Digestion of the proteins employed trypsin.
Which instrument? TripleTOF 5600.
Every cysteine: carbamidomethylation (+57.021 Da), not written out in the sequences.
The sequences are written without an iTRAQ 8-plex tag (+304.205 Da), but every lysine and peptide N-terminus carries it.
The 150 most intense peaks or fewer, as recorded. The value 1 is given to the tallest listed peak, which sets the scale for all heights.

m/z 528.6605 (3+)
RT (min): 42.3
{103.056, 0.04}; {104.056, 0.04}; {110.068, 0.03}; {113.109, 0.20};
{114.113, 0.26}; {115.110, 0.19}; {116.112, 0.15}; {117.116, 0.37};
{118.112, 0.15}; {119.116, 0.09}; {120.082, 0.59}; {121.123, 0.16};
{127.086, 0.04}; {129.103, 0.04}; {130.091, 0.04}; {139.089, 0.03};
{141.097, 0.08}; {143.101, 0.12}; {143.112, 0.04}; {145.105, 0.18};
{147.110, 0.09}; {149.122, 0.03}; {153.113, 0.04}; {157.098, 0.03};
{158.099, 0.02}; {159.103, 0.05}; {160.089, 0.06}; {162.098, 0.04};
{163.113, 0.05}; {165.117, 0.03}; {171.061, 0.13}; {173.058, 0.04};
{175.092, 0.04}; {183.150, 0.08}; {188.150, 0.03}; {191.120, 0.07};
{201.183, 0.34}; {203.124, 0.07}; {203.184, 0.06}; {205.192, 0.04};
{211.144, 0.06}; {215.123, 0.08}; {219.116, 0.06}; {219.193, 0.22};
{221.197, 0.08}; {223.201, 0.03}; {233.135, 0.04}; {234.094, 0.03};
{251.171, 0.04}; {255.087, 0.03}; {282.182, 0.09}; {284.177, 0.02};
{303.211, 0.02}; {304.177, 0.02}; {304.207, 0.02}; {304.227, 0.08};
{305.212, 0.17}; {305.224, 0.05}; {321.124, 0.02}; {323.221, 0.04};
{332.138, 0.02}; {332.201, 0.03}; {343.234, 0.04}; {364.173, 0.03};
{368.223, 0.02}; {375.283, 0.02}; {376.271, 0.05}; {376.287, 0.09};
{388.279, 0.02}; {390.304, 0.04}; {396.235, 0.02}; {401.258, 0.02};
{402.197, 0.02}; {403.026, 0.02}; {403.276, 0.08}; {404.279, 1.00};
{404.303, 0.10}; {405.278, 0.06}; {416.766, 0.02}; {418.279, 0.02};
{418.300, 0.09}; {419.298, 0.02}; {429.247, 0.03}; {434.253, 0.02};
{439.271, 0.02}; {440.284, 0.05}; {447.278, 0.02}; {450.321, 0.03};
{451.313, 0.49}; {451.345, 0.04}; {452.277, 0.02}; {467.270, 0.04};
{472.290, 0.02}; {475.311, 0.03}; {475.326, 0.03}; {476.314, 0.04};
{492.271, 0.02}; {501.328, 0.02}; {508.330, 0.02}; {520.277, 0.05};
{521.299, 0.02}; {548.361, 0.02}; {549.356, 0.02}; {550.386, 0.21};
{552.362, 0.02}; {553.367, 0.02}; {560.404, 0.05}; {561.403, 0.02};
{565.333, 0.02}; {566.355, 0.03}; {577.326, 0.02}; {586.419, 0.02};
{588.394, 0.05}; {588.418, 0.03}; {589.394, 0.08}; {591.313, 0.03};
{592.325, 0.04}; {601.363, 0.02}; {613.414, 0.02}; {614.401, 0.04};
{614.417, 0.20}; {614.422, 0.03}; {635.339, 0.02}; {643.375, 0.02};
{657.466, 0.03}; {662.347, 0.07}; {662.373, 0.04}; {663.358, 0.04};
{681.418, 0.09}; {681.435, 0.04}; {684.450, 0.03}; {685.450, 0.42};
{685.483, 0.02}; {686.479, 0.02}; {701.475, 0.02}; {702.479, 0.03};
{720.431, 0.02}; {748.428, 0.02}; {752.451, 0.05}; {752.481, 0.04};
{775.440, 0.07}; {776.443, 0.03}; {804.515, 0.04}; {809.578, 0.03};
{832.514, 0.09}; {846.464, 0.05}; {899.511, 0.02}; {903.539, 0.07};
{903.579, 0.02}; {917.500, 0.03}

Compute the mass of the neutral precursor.
Subtract 1.00728 from the m/z and multiply the result by 3: 1582.960 Da.

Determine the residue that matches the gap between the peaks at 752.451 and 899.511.
The residue mass of phenylalanine (F) is 147.068, which matches the gap of 147.060.

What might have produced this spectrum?
VPLAFAMVK 0.99

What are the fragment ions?
ion	m/z
b1	404.279
y1	451.313
b4	685.450
tag reporter	117.116
tag reporter	114.113
y2	550.386
b3	614.417
tag reporter	113.109
tag reporter	115.110
tag ion	305.212
tag reporter	121.123
tag reporter	118.112
tag reporter	116.112
tag reporter	119.116
a1	376.287
int PLA	282.182
b5	832.514
b6	903.539
b1 M+1	405.278
y4	752.451
y3	681.435
int PLAF	429.247
a3	586.419
y5	899.511
b2	501.328
y4-NH3++	368.223

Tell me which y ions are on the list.
y1, y2, y3, y4 and y5.

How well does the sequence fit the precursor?
The theoretical m/z is 528.6650, which gives an error of -8.4 ppm.

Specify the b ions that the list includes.
b1, b2, b3, b4, b5 and b6.